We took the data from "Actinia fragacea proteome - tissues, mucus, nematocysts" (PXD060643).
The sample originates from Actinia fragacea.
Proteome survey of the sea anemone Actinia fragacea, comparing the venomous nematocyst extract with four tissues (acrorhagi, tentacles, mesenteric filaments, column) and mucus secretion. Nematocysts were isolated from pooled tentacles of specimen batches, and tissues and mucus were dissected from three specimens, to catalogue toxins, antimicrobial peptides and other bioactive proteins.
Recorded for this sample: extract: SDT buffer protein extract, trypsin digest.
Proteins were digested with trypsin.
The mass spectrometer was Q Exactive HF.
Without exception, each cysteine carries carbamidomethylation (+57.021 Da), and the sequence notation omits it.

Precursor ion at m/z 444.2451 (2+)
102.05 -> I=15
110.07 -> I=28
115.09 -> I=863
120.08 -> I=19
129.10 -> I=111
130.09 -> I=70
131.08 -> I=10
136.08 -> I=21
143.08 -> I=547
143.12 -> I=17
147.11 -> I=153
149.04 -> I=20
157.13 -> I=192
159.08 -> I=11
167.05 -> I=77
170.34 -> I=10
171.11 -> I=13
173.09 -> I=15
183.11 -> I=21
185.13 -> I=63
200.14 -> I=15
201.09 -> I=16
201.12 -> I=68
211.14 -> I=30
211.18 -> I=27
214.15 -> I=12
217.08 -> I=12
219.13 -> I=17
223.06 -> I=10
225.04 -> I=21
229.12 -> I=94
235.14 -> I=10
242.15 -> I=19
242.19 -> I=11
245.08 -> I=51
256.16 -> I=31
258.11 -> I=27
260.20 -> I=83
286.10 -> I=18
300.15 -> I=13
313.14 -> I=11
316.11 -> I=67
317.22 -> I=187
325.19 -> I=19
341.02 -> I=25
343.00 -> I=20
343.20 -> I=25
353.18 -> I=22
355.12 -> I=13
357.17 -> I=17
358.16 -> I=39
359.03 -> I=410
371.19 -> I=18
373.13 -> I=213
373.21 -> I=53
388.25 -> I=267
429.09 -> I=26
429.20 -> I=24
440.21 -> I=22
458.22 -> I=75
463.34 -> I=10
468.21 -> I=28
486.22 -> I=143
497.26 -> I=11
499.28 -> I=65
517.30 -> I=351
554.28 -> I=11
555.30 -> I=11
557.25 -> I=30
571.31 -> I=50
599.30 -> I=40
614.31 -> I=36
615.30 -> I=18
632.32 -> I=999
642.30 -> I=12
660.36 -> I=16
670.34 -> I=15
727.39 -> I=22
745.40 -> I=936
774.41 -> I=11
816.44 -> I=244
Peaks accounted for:
y_1: 147.11
y_2: 260.20
y_3: 317.22
y_4: 388.25
y_5: 517.30
y_6: 632.32
y_7: 745.40
y_7++: 373.21
y_8: 816.44
b_2: 143.08
b_3: 256.16
b_4: 371.19
y_1-H2O: 129.10
y_1-NH3: 130.09
y_2-H2O: 242.19
y_5-H2O: 499.28
y_6-H2O: 614.31
y_7-H2O: 727.39
b_4-H2O: 353.18
a_2: 115.09
a_4: 343.20
int(GI-CO): 143.12
int(AL-CO): 157.13
int(GI): 171.11
int(EA-CO): 173.09
int(AL): 185.13
int(EA): 201.09
int(LD-CO): 201.12
int(DE-CO): 217.08
int(LD): 229.12
int(AGI): 242.15
int(DE): 245.08
int(EAG): 258.11
int(ALD): 300.15
int(DEA): 316.11
int(LDE): 358.16
int(DEAG): 373.13
int(ALDE): 429.20
immonium E: 102.05
Ranked matches:
- AALDEAGIK: near certain, 99%
Modified residues: none | Chemical formula: C38H66N10O14 | Matched intensity: 81% | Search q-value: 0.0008 | Residues the ladder does not order: none